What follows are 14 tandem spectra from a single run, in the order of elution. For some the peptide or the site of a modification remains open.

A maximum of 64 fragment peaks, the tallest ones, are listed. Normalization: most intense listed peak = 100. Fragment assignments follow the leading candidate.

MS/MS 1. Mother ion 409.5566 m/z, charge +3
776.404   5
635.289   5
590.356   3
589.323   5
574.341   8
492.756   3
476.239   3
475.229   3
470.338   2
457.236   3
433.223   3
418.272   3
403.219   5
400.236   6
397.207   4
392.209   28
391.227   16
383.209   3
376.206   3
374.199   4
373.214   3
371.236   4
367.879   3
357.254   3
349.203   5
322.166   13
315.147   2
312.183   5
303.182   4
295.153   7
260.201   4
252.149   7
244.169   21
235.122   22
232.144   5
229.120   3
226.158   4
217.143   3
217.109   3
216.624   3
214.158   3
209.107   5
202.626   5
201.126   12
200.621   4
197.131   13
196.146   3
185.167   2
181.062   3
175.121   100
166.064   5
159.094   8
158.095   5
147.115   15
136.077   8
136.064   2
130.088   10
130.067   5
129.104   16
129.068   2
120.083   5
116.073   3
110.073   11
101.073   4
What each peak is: 147.115: y1; 260.201: y2; 574.341: y4; 776.404: y6; 457.236: y7^2; 492.756: y8^2; 129.104: y1-H2O; 130.088: y1-NH3; 371.236: y3-NH3; 433.223: b4-NH3; 216.624: b4-H2O^2; 635.289: b6-NH3; 101.073: a1; 214.158: a2; 403.219: prec-H2O^3; 110.073: imm(H); 159.094: imm(W)
Leading candidate: QLAHSDWQIK via the M+1 peak
Reliability: very strong
Monoisotopic mass: 1224.6251 Da | Neutral mass: 1225.648 Da (M+1 peak) | Stretches of unproven order: Q1-L2, S5-D6, W7-Q8

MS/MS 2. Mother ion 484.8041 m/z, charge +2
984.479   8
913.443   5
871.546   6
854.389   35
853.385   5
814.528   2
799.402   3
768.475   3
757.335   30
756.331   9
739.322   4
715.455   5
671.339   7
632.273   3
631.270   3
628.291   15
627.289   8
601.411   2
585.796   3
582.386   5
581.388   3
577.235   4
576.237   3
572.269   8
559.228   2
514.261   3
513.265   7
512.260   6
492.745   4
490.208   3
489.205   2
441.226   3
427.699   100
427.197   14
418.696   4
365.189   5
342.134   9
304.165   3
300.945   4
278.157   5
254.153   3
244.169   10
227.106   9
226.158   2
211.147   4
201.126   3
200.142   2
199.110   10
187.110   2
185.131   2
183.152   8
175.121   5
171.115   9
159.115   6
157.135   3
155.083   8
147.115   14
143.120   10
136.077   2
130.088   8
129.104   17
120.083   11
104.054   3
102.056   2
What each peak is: 175.121: y1; 601.411: y5; 715.455: y6; 814.528: y7; 871.546: y8; 155.083: b2; 254.153: b3; 226.158: a3
Leading candidate: PGVNTVILR
Reliability: moderate
Neutral mass: 967.594 Da

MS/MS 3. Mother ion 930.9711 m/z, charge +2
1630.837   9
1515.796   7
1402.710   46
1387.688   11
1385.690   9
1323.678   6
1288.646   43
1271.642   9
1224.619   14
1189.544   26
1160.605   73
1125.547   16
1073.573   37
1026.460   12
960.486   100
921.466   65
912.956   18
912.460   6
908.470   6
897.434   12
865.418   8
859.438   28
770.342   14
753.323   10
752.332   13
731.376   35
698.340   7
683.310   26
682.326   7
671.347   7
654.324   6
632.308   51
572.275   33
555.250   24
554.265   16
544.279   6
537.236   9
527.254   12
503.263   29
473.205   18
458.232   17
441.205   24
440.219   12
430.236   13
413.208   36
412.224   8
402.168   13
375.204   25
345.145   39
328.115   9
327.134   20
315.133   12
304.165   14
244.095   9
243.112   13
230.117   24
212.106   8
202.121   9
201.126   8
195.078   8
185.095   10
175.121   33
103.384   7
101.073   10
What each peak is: 175.121: y1; 304.165: y2; 375.204: y3; 503.263: y4; 632.308: y5; 731.376: y6; 859.438: y7; 960.486: y8; 1073.573: y9; 1160.605: y10; 1402.710: y12; 1515.796: y13; 1630.837: y14; 230.117: b2; 345.145: b3; 458.232: b4; 572.275: b5; 1271.642: y11-NH3; 1385.690: y12-NH3; 212.106: b2-H2O; 327.134: b3-H2O; 328.115: b3-NH3; 440.219: b4-H2O; 441.205: b4-NH3; 554.265: b5-H2O; 555.250: b5-NH3; 682.326: b6-H2O; 683.310: b6-NH3; 770.342: b7-NH3; 101.073: a1; 202.121: a2; 430.236: a4; 544.279: a5; 921.466: prec-H2O^2; 201.126: SI internal; 243.112: NQ internal
Leading candidate: QTDINQSITQVEQAER via the M+1 peak
Reliability: very strong
Monoisotopic mass: 1858.9021 Da | Species: Leuconostoc gelidum | Neutral mass: 1859.928 Da (M+1 peak) | Stretches of unproven order: Q1-T2

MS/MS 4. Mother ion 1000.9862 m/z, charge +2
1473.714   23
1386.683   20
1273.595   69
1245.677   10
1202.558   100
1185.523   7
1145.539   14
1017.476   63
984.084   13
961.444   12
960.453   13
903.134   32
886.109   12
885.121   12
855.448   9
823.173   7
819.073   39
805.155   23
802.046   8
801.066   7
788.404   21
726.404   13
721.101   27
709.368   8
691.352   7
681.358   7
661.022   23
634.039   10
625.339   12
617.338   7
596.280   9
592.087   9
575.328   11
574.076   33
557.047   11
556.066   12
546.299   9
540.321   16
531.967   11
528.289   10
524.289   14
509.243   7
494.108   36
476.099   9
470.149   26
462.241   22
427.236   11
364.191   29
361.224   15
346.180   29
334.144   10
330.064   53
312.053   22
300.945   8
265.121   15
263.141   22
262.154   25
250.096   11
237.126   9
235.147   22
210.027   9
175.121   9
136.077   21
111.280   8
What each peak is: 175.121: y1; 262.154: y2; 361.224: y3; 524.289: y4; 625.339: y5; 788.404: y6; 960.453: y8; 1017.476: y9; 509.243: y9^2; 1145.539: y10; 1202.558: y11; 1273.595: y12; 1386.683: y13; 1473.714: y14; 263.141: b2; 364.191: b3; 1185.523: y11-NH3; 346.180: b3-H2O; 596.280: b5-H2O; 709.368: b6-H2O; 235.147: a2; 237.126: YT-CO internal; 265.121: YT internal; 136.077: imm(Y)
Leading candidate: VYTYSLAGQGGDYTYVSR via the M+1 peak
Reliability: very strong
Monoisotopic mass: 1998.9323 Da | Species: Leuconostoc gelidum | Neutral mass: 1999.958 Da (M+1 peak) | Stretches of unproven order: V1-Y2, G11-D12

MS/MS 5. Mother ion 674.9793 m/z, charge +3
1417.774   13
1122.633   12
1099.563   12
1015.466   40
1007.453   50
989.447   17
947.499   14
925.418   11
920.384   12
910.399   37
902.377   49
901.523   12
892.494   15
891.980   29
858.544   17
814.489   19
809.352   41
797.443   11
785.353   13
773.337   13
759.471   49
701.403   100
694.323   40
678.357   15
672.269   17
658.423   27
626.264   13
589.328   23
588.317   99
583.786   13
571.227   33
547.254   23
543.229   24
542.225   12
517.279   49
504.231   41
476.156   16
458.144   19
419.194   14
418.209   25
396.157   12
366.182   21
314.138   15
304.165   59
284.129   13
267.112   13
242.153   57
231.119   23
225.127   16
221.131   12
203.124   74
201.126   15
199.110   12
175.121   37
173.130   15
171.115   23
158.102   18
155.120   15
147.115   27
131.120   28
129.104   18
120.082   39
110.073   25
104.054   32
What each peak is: 175.121: y1; 304.165: y2; 419.194: y3; 547.254: y4; 694.323: y5; 809.352: y6; 910.399: y7; 1007.453: y8; 504.231: y8^2; 231.119: b2; 626.264: b5; 773.337: b6; 902.377: b7; 1015.466: b8; 989.447: y8-H2O; 203.124: a2; 314.138: PTD internal; 396.157: EEH internal; 543.229: EEHF internal; 104.054: imm(M); 110.073: imm(H); 120.082: imm(F)
Leading candidate: MVEEHFELPTDFQDER via the M+1 peak
Reliability: very strong
Monoisotopic mass: 2020.8837 Da | Species: Leuconostoc gelidum | Neutral mass: 2021.916 Da (M+1 peak) | Stretches of unproven order: M1-V2, E3-H5

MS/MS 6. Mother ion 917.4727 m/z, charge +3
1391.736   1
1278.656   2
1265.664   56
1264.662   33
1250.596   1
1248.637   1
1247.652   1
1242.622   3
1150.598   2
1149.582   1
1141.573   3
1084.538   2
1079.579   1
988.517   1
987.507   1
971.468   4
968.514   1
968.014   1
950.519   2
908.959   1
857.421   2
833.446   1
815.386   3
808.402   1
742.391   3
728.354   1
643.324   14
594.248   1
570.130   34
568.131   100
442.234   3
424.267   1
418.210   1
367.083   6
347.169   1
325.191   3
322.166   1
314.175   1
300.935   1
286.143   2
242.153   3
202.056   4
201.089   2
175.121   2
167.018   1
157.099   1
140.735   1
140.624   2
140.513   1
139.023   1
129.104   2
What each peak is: 175.121: y1; 347.169: y3; 418.210: y4; 643.324: y6; 322.166: y6^2; 742.391: y7; 857.421: y8; 971.468: y9; 1141.573: y11; 1242.622: y12; 833.446: y16^2; 968.014: y19^2; 157.099: b2; 286.143: b3; 728.354: b7; 815.386: b8; 1084.538: b11; 129.104: a2; 968.514: y19^2+i
Leading candidate: GVELEEASPATPVQVTGLNDVPQAGDR via the M+1 peak
Reliability: very strong
Monoisotopic mass: 2748.3566 Da | Neutral mass: 2749.396 Da (M+1 peak) | Stretches of unproven order: G1-V2, L4-A7, P9-T11, P12-V15, G17-L18, P22-Q23, G25-D26

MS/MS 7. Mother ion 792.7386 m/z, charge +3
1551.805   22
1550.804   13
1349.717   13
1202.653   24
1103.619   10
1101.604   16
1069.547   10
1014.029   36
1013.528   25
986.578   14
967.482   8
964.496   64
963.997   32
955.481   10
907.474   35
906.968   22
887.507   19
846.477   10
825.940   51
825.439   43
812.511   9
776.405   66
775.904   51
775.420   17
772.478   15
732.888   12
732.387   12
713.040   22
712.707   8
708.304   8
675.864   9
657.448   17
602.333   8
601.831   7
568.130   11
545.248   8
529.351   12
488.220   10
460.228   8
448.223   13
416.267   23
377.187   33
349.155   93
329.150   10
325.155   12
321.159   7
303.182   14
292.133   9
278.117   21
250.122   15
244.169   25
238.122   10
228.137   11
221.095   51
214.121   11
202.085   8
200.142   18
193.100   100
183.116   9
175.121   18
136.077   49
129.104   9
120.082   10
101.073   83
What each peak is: 175.121: y1; 303.182: y2; 416.267: y3; 529.351: y4; 657.448: y5; 772.478: y6; 887.507: y7; 986.578: y8; 1101.604: y9; 1202.653: y10; 601.831: y10^2; 1349.717: y11; 732.387: y12^2; 1550.804: y13; 775.904: y13^2; 825.439: y14^2; 906.968: y15^2; 963.997: y16^2; 1013.528: y17^2; 221.095: b2; 349.155: b3; 448.223: b4; 955.481: y16-NH3^2; 545.248: b5-NH3; 708.304: b6-NH3; 193.100: a2; 321.159: a3; 200.142: QV-CO internal; 202.085: SN internal; 214.121: VN internal; 228.137: QV internal; 250.122: NY-CO internal; 278.117: NY internal; 292.133: YQ internal; 377.187: VNY internal; 101.073: imm(Q); 120.082: imm(F); 136.077: imm(Y); 602.333: y10^2+i; 732.888: y12^2+i; 776.405: y13^2+i; 825.940: y14^2+i; 907.474: y15^2+i; 964.496: y16^2+i; 1014.029: y17^2+i; 1551.805: y13+i
Leading candidate: GYQVNYVSNFTDVDDKIIQR via the M+2 peak
Reliability: very strong
Monoisotopic mass: 2373.1601 Da | Neutral mass: 2375.194 Da (M+2 peak) | Stretches of unproven order: G1-Y2

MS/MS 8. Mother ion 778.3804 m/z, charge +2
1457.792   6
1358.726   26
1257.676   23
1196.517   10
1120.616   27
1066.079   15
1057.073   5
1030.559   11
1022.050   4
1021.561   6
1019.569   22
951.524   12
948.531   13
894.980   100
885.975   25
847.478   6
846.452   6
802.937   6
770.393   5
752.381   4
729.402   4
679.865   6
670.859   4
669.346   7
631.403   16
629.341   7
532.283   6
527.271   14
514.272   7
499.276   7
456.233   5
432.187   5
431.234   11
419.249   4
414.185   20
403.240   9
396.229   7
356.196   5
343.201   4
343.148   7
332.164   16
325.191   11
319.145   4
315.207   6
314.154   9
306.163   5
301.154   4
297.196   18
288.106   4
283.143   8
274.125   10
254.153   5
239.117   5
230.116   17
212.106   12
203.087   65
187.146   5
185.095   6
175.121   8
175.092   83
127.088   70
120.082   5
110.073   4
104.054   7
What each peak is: 1196.517: b9; 432.187: b6-H2O^2; 104.054: imm(M)
Leading candidate: MDRWEYLSDIVAG via the M+1 peak
Reliability: weak
Neutral mass: 1554.746 Da (M+1 peak)

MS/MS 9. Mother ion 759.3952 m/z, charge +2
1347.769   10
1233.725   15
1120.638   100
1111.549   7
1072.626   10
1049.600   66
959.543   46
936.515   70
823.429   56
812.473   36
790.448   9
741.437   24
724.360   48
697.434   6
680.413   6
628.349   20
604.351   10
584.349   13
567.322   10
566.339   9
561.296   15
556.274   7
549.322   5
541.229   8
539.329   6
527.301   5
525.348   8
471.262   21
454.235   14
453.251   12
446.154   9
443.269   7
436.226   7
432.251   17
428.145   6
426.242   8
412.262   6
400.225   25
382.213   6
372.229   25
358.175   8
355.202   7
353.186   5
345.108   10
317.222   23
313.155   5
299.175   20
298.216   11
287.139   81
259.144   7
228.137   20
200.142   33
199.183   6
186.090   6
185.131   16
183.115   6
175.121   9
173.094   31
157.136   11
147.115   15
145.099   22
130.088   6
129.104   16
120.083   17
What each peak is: 175.121: y1; 527.301: y5; 628.349: y6; 741.437: y7; 812.473: y8; 959.543: y9; 1072.626: y10; 345.108: b4; 446.154: b5; 428.145: b5-H2O; 541.229: b6-H2O; 120.083: imm(F)
Leading candidate: GGDDTLFALTN[Ammonia-loss]GVVR
Reliability: moderate
Neutral mass: 1516.776 Da

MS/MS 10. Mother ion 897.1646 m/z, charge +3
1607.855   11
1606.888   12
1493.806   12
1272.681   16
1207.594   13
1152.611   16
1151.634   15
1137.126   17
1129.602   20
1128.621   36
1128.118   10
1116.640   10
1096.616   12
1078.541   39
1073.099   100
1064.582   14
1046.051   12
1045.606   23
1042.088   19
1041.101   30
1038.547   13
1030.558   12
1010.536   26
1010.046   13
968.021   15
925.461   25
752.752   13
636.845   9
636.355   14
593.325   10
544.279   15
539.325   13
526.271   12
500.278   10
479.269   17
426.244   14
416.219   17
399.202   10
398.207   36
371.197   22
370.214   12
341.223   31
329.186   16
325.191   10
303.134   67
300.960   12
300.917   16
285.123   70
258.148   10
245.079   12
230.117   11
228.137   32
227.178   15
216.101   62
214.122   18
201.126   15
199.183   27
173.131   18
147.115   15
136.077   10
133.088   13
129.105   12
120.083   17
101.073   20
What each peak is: 147.115: y1; 479.269: y4; 1045.606: y9; 1606.888: y14; 968.021: y17^2; 1073.099: y19^2; 1137.126: y20^2; 216.101: b2; 303.134: b3; 416.219: b4; 544.279: b5; 129.105: y1-H2O; 258.148: y2-NH3; 1041.101: y19-CH4SO^2; 1128.118: y20-H2O^2; 1128.621: y20-NH3^2; 285.123: b3-H2O; 398.207: b4-H2O; 526.271: b5-H2O; 1064.582: b10-H2O; 173.131: SI-CO internal; 199.183: II-CO internal; 201.126: SI internal; 227.178: II internal; 228.137: LN internal; 325.191: PLN internal; 329.186: SIQ internal; 539.325: PLNTI internal; 101.073: imm(Q); 120.083: imm(F)
Leading candidate: TNSIQPLNTIITEM[Oxidation]APDKLLGFQK via the M+1 peak
Reliability: strong
Monoisotopic mass: 2687.4204 Da | Neutral mass: 2688.472 Da (M+1 peak) | Stretches of unproven order: T1-N2, P6-L7, N8-I10, I11-A15, P16-L20, G21-Q23

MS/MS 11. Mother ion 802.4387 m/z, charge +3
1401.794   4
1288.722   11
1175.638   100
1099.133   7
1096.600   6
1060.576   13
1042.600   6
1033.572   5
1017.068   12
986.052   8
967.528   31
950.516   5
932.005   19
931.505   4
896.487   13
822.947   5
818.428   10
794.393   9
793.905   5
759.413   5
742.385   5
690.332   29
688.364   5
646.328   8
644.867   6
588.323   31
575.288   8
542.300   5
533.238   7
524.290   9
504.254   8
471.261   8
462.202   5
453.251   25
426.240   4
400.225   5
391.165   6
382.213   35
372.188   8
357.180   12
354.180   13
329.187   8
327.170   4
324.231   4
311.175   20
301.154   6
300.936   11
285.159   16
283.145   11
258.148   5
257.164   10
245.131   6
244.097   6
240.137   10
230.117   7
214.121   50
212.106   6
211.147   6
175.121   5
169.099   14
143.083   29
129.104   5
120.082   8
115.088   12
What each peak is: 175.121: y1; 690.332: y6; 818.428: y7; 931.505: y8; 1175.638: y10; 588.323: y10^2; 1288.722: y11; 644.867: y11^2; 822.947: y14^2; 896.487: y15^2; 932.005: y16^2; 967.528: y17^2; 1017.068: y18^2; 1060.576: y19^2; 143.083: b2; 214.121: b3; 285.159: b4; 372.188: b5; 471.261: b6; 542.300: b7; 354.180: b5-H2O; 453.251: b6-H2O; 524.290: b7-H2O; 115.088: a2; 257.164: a4; 211.147: IP internal; 212.106: AAS-H2O internal; 230.117: AAS internal; 240.137: ASV-H2O internal; 244.097: NE internal; 245.131: PF internal; 258.148: ASV internal; 301.154: AAAS internal; 324.231: LIP internal; 329.187: AASV internal; 357.180: NEL internal; 391.165: FNE internal; 462.202: AFNE internal; 504.254: FNEL internal; 120.082: imm(F)
Leading candidate: AAAASVAAFNELIPFIKPGMTER via the M+1 peak
Reliability: very strong
Monoisotopic mass: 2403.2621 Da | Neutral mass: 2404.294 Da (M+1 peak) | Stretches of unproven order: N10-L12, P14-F15, P18-E22

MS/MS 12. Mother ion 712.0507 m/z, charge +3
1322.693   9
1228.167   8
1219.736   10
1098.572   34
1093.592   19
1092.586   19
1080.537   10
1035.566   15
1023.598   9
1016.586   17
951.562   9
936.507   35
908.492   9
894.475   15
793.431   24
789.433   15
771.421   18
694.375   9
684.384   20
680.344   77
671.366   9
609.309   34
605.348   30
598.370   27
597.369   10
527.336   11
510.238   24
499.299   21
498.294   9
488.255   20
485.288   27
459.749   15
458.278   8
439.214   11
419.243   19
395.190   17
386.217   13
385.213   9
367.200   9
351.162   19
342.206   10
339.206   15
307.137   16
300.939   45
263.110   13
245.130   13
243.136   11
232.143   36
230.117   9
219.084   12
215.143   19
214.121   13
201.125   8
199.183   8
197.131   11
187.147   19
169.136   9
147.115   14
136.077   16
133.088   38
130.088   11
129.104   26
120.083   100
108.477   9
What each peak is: 232.143: y2; 510.238: y4; 609.309: y5; 680.344: y6; 793.431: y7; 894.475: y8; 1098.572: y10; 458.278: b4; 605.348: b5; 789.433: b7; 936.507: b8; 1035.566: b9; 1092.586: b10; 684.384: b6-H2O; 771.421: b7-H2O; 386.217: b7-H2O^2; 459.749: b8-H2O^2; 1322.693: b12-H2O; 187.147: TI-CO internal; 197.131: TI-H2O internal; 215.143: TI internal; 245.130: FP internal; 488.255: PSFVG internal; 120.083: imm(F); 136.077: imm(Y); 1093.592: b10+i
Leading candidate: RSTIFPSFVGFTIAVYDGR via the M+1 peak
Reliability: very strong
Monoisotopic mass: 2132.1055 Da | Species: Leuconostoc gelidum | Neutral mass: 2133.130 Da (M+1 peak) | Stretches of unproven order: R1-I4, P6-S7, Y16-D17, G18-R19

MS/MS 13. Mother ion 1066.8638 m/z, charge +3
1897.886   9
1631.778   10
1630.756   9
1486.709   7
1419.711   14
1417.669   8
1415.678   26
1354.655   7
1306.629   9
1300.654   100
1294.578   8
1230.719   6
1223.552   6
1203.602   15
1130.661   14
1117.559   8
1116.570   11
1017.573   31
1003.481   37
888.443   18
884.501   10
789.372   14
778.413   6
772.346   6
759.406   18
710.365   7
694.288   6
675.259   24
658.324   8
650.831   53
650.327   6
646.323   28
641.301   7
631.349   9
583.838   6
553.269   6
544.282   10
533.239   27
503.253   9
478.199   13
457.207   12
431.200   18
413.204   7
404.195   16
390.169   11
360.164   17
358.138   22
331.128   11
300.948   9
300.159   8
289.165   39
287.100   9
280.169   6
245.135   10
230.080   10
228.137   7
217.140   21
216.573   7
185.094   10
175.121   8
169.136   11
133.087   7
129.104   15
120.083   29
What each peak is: 175.121: y1; 289.165: y2; 404.195: y3; 533.239: y4; 646.323: y5; 759.406: y6; 888.443: y7; 1003.481: y8; 1116.570: y9; 1203.602: y10; 1300.654: y11; 650.831: y11^2; 1415.678: y12; 1486.709: y13; 1630.756: y15; 245.135: b2; 360.164: b3; 431.200: b4; 544.282: b5; 658.324: b6; 789.372: b7; 1306.629: b11; 1419.711: b12; 710.365: b12^2; 641.301: b6-NH3; 772.346: b7-NH3; 217.140: a2; 185.094: PS internal; 228.137: LN internal; 230.080: DN internal; 300.159: DAL internal; 331.128: GSAD internal; 390.169: PYE internal; 413.204: DPSI internal; 503.253: PYEL internal; 553.269: YELF internal; 650.327: PYELF internal; 120.083: imm(F)
Leading candidate: LMDALNMKPYELFGSADPSIDELLEDNR via the M+2 peak
Reliability: very strong
Monoisotopic mass: 3195.5104 Da | Species: Leuconostoc gelidum | Neutral mass: 3197.570 Da (M+2 peak) | Stretches of unproven order: L1-M2, K8-E11, G14-S15

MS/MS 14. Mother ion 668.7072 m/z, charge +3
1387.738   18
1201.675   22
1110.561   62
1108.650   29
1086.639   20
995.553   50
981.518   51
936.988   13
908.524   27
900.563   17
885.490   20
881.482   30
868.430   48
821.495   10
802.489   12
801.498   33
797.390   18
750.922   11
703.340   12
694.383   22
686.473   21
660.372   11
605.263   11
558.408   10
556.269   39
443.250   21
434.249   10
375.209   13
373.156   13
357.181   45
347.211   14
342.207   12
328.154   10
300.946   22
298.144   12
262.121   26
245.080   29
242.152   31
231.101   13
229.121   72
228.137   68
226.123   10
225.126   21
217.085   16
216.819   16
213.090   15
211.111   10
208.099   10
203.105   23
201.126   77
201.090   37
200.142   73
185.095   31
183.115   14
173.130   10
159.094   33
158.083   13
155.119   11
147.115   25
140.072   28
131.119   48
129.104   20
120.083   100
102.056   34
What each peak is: 147.115: y1; 558.408: y5; 686.473: y6; 801.498: y7; 900.563: y8; 1086.639: y9; 1201.675: y10; 1387.738: y11; 694.383: y11^2; 750.922: y12^2; 881.482: y15^2; 242.152: b2; 129.104: y1-H2O; 936.988: y16-NH3^2; 225.126: b2-NH3; 262.121: GGF internal; 375.209: GGFI internal; 120.083: imm(F); 159.094: imm(W)
Leading candidate: LQGGFIWDWVDQGLLKK via the M+1 peak
Reliability: very strong
Monoisotopic mass: 2002.0676 Da | Neutral mass: 2003.100 Da (M+1 peak) | Stretches of unproven order: L1-Q2, G3-F5, G13-K16

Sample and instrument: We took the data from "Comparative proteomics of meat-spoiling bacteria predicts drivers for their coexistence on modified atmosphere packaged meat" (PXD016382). Sample details: material: bacterial cells; medium: meat simulation medium; time: exponential growth phase. The protease used was trypsin. Instrument used: Q Exactive HF-X. Fragmentation used: HCD.